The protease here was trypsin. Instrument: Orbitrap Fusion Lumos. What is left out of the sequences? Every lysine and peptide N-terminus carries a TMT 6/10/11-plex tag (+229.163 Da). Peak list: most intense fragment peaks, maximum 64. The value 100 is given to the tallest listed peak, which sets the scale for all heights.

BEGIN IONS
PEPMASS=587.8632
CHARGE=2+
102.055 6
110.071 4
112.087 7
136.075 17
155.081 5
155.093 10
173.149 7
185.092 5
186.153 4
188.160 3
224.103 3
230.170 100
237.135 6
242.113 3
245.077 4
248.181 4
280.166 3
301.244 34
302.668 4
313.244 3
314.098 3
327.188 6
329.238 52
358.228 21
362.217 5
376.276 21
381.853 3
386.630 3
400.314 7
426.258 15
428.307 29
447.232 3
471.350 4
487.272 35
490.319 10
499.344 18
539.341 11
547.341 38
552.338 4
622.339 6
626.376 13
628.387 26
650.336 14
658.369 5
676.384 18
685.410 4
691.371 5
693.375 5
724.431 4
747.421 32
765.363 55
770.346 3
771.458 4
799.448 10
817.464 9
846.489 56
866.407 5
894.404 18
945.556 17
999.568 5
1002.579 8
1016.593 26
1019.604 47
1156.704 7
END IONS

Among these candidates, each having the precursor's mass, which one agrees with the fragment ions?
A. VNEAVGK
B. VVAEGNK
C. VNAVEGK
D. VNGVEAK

Answer: B

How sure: 0.99
Matched peaks: {"102.055": "E immonium", "230.170": "whole tag", "301.244": "a1", "329.238": "b1", "376.276": "y1", "400.314": "a2", "428.307": "b2", "471.350": "a3", "490.319": "y2", "499.344": "b3", "547.341": "y3", "628.387": "b4", "658.369": "y4-H2O", "676.384": "y4", "685.410": "b5", "747.421": "y5", "771.458": "a6", "799.448": "b6", "846.489": "y6"}